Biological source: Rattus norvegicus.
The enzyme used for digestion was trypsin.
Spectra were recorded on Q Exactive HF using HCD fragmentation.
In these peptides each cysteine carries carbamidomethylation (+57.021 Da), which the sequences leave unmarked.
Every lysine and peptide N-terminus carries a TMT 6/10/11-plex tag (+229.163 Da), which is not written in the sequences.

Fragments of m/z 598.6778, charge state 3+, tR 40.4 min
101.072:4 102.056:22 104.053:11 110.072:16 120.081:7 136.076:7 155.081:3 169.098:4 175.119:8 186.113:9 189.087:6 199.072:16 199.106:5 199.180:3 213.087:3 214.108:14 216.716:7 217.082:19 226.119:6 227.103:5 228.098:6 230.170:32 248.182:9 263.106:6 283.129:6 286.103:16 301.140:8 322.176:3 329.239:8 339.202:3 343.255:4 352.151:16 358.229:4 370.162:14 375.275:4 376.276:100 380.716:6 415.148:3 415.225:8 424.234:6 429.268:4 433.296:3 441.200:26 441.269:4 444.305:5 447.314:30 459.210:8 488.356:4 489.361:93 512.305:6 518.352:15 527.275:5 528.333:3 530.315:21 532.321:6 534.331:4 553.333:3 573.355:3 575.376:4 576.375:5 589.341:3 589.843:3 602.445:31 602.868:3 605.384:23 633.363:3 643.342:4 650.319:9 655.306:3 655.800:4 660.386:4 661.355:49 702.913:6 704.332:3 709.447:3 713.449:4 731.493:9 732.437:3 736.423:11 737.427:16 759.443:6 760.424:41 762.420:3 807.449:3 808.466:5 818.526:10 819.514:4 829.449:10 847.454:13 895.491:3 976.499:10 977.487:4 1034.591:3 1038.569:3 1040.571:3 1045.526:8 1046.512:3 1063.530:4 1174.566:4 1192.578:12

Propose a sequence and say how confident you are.
QATMVSESEILK [0.99]

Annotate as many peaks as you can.
* 376.276 = y1
* 489.361 = y2
* 602.445 = y3
* 731.493 = y4
* 818.526 = y5
* 1034.591 = y7
* 358.229 = b1
* 429.268 = b2
* 530.315 = b3
* 661.355 = b4
* 760.424 = b5
* 847.454 = b6
* 976.499 = b7
* 1063.530 = b8
* 1192.578 = b9
* 512.305 = b3-H2O
* 643.342 = b4-H2O
* 829.449 = b6-H2O
* 1045.526 = b8-H2O
* 1046.512 = b8-NH3
* 1174.566 = b9-H2O
* 633.363 = a4
* 189.087 = int SE-CO
* 199.072 = int SE-H2O
* 217.082 = int SE
* 459.210 = int ESEI
* 101.072 = immonium Q
* 102.056 = immonium E
* 104.053 = immonium M
* 230.170 = whole tag

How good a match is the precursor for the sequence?
We calculate m/z 598.6743, so the error is +5.9 ppm.